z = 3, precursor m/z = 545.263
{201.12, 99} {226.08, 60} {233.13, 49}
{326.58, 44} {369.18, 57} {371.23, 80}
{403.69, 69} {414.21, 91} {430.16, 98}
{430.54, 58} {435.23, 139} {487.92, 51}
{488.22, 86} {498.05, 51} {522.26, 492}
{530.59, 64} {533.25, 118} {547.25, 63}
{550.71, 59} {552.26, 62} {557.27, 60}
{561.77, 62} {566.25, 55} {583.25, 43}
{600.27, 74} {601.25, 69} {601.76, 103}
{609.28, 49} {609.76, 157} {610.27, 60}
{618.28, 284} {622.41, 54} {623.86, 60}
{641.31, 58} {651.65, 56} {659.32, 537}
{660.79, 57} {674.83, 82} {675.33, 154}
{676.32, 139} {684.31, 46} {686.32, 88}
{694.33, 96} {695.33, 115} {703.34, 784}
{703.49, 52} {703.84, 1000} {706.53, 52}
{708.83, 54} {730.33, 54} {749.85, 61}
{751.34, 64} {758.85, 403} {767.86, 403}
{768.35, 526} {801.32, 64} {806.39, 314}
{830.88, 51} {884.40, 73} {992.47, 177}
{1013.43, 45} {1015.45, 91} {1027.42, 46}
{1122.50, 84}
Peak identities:
435.23: y3
522.26: y4
659.32: y5
806.39: y6
403.69: y6^2
992.47: y7
618.28: y9^2
674.83: y10^2
703.34: y11^2
767.86: y12^2
600.27: b10^2
730.33: b12^2
641.31: y5-H2O
488.22: y7-NH3^2
552.26: y8-H2O^2
609.28: y9-H2O^2
609.76: y9-NH3^2
694.33: y11-H2O^2
758.85: y12-H2O^2
703.84: y11^2 iso1
768.35: y12^2 iso1
Peptide: VEGLNEWFHSPYR, 0.99
Elemental formula: C76H104N20O21; Calculated mass: 1632.7685 Da; Cleavages seen: 10 of 12; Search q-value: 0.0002; Source protein: Minor tail protein (23, Q9B098); Neutral mass: 1632.767 Da

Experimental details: Sampled organism(s): Mycobacterium phage Bxb1. Pelleted phage particles lysed in 5% SDS/TEAB, S-trap trypsin digestion, desalting; nanoElute 2 with Aurora C18 column, 60 min gradient, timsTOF Pro 2 DDA-PASEF. Sample conditions: material: purified phage particles; extract: SDS lysate, S-trap tryptic digest. Enzyme used for proteolysis: trypsin. Recorded on timsTOF Pro 2.